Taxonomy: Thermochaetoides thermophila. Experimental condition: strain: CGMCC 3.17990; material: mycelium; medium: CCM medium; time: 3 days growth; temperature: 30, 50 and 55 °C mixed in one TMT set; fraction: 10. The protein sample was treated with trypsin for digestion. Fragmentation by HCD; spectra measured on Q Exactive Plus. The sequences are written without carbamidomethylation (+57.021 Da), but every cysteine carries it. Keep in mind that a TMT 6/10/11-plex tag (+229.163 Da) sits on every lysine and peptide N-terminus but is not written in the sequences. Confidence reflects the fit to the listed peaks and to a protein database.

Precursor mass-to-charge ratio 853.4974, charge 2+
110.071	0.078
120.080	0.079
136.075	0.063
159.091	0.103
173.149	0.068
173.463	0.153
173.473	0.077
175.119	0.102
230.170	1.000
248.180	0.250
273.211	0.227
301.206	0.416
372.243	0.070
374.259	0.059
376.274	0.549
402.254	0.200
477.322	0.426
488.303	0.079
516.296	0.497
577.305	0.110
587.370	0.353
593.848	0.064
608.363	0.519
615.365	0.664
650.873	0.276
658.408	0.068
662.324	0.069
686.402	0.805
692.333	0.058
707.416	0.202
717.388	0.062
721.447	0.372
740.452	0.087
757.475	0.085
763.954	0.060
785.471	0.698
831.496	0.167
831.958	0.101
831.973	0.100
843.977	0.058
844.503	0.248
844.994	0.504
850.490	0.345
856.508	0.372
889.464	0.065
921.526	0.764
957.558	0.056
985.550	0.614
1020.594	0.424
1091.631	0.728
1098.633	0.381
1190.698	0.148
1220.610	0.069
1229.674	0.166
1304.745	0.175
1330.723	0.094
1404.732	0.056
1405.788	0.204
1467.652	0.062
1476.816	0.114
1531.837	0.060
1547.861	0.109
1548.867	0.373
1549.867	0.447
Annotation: y1 +K at 376.274 | y2 +T at 477.322 | y3 +M at 608.363 | y4 +I at 721.447 | y5 +E at 850.490 | y6 +A at 921.526 | y7 +V at 1020.594 | y8 +A at 1091.631 | y9 +V at 1190.698 | y10 +N at 1304.745 | y11 +T at 1405.788 | b1 +A at 301.206 | b2 +T at 402.254 | b3 +N at 516.296 | b4 +V at 615.365 | b5 +A at 686.402 | b6 +V at 785.471 | b7 +A at 856.508 | b8 +E at 985.550 | b9 +I at 1098.633 | b10 +M at 1229.674 | b11 +T at 1330.723 | a1 at 273.211 | a2 at 374.259 | a3 at 488.303 | a4 at 587.370 | a5 at 658.408 | a6 at 757.475 | a8 at 957.558 | intact tag at 230.170
Putative IDs:
  ATNVAVAEIMTK (confident)
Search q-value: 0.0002
From protein: Putative 40S ribosomal protein (CTHT_0018890, G0S2Y0)
Protein positions: 144-155
Species: Chaetomium thermophilum